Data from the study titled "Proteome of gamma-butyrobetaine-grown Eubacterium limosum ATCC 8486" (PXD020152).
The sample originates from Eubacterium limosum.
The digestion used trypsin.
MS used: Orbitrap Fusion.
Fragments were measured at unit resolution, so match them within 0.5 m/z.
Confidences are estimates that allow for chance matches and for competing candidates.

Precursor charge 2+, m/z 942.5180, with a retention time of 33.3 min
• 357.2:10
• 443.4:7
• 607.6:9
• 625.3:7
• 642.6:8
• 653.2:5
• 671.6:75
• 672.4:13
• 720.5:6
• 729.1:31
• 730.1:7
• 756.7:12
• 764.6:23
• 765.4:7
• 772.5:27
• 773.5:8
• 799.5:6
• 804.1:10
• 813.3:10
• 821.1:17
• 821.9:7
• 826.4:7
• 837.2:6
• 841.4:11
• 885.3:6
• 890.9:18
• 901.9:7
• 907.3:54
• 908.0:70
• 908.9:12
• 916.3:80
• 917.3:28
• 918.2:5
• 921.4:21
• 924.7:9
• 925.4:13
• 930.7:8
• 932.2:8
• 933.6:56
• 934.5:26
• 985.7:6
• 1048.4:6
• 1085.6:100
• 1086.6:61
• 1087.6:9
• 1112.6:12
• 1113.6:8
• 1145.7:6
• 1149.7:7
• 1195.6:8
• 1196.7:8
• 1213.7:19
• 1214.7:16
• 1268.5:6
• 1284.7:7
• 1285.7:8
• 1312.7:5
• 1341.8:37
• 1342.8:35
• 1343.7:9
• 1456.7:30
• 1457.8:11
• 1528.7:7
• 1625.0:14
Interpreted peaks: 671.6 (y6), 772.5 (y7 +T), 1085.6 (y10 +PTD), 1213.7 (y11 +K), 1341.8 (y13 +GA), 1456.7 (y14 +N(+0.98)), 729.1 (y14²⁺), 764.6 (y15²⁺ +A), 821.1 (y16²⁺ +L), 357.2 (b3 +GWL), 799.5 (b8), 1112.6 (b11 +PTD), 1312.7 (b13 +TV), 1625.0 (b16 +QAL), 813.3 (b16²⁺), 653.2 (b7-H2O), 607.6 (y11²⁺ or b12²⁺), 933.6 (prec-H2O²⁺), 672.4 (y6 13C), 773.5 (y7 13C), 1086.6 (y10 13C), 1113.6 (b11 13C), 1214.7 (y11 13C), 1342.8 (y13 13C), 1457.8 (y14 13C)
ID: GWLAN(+0.98)GAKPTDTVQALLK
How sure: 0.95
Lower-ranked matches: nothing close
Mods: deamidation on N5; Elemental formula: C85H138N22O26; Theoretical neutral mass: 1883.0153 Da; Intensity explained: 54%; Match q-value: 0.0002; Protein match: Small ribosomal subunit protein bS16 (rpsP, A0AAC9W423); Residues: 58-75; Taxon: Eubacterium limosum; Precursor neutral mass: 1883.021 Da; Residues the ladder does not order: G1-W2, G6-A7, P9-D11, Q14-L16, L17-K18